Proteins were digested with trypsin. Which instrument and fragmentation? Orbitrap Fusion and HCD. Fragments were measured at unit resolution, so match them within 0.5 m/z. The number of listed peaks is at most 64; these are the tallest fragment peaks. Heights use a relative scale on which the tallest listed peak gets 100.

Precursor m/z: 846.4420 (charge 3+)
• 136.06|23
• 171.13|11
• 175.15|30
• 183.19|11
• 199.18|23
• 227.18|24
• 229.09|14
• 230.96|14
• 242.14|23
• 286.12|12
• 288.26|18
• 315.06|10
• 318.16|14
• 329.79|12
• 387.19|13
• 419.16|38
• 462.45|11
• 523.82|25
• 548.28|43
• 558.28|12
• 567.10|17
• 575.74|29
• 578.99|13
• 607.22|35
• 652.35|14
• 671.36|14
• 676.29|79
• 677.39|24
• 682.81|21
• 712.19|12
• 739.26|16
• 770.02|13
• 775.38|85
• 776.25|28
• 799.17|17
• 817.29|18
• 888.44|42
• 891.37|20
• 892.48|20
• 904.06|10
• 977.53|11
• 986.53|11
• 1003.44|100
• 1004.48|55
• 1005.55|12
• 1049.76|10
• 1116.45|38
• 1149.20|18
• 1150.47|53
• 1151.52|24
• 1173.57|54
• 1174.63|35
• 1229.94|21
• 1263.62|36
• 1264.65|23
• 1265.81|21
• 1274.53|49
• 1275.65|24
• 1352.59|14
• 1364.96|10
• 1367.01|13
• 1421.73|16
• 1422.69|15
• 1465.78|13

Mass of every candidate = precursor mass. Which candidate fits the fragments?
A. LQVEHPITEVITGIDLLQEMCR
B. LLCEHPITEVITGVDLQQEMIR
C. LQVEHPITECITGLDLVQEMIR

Result: C, LQVEHPITECITGLDLVQEMIR.

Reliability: almost certain
Peak labels: {"y8": 1003.44, "y6": 775.38, "y5": 676.29, "y8+i": 1004.48, "y10": 1173.57, "b10": 1150.47, "y11": 1274.53, "y4": 548.28, "y7": 888.44, "y9": 1116.45, "y3": 419.16, "b11": 1263.62, "b5": 607.22, "y10+i": 1174.63, "y1": 175.15, "b10(2+)": 575.74, "y6+i": 776.25, "b10+i": 1151.52, "y5+i": 677.39, "y11+i": 1275.65, "b11+i": 1264.65, "b2": 242.14, "b12(2+)": 682.81, "y2": 288.26, "b13": 1421.73, "b13+i": 1422.69, "b18-H2O(2+) or y8-NH3": 986.53}